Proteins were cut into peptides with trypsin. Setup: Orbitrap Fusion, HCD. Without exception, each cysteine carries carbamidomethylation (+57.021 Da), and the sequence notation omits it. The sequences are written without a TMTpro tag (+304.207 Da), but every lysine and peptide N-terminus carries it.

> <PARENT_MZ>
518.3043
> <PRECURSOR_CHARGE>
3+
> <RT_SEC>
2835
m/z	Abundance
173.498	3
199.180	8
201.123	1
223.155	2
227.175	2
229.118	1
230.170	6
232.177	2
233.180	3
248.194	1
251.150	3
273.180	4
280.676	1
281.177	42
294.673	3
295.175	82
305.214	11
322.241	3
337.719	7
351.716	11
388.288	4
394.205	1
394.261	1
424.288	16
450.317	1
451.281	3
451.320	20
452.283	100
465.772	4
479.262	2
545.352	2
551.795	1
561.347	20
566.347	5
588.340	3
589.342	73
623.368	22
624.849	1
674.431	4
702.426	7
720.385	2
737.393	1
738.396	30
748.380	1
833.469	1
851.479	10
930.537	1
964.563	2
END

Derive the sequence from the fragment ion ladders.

The 3+ precursor at m/z 518.3043 corresponds to a neutral mass of 1551.891 Da.

y series, read from the C-terminus, beginning at water plus a proton (19.018):
y1 451.320: +432.302 = K(+304.21)
y2 566.347: +115.027 = D
y3 623.368: +57.021 = G
y4 738.396: +115.028 = D
y5 851.479: +113.083 = L/I
y6 964.563: +113.084 = L/I
Delta (MH+ - last y): 588.34 = a gap that may be F + H, after taking off the terminal +304.21 (this step gives no order)

Series: b; read from: N-terminus; start: a proton (1.007):
b1 452.283: +451.276 = F with the terminal +304.21
b2 589.342: +137.059 = H
b3 702.426: +113.084 = L/I
b5 930.537: +228.111 = a gap that may be D + L/I, or E + V, or M + P (this step gives no order)
(MH+ - H2O) less the final b ion: 604.35 = a gap (residues unknown)

matched_peptide = FHLIDGDK; calculated_mass = 1551.891 Da. The steps do not tell L from I, so the letters chosen there are not shown by the ladders.

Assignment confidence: 99%
Identified fragments:
| m/z | ion |
|---|---|
| 452.283 | b1 |
| 295.175 | b2^2 |
| 589.342 | b2 |
| 738.396 | y4 |
| 623.368 | y3 |
| 561.347 | a2 |
| 451.320 | y1 |
| 424.288 | a1 |
| 351.716 | b3^2 |
| 305.214 | whole tag |
| 851.479 | y5 |
| 199.180 | LI-CO internal |
| 702.426 | b3 |
| 566.347 | y2 |
| 674.431 | a3 |
| 465.772 | b5^2 |
| 251.150 | HL internal |
| 223.155 | HL-CO internal |
| 720.385 | y4-H2O |
| 964.563 | y6 |
| 479.262 | HLID internal |
| 227.175 | LI internal |
| 201.123 | ID-CO internal |
| 229.118 | ID internal |
| 833.469 | y5-H2O |
| 930.537 | b5 |
| 551.795 | b7^2 |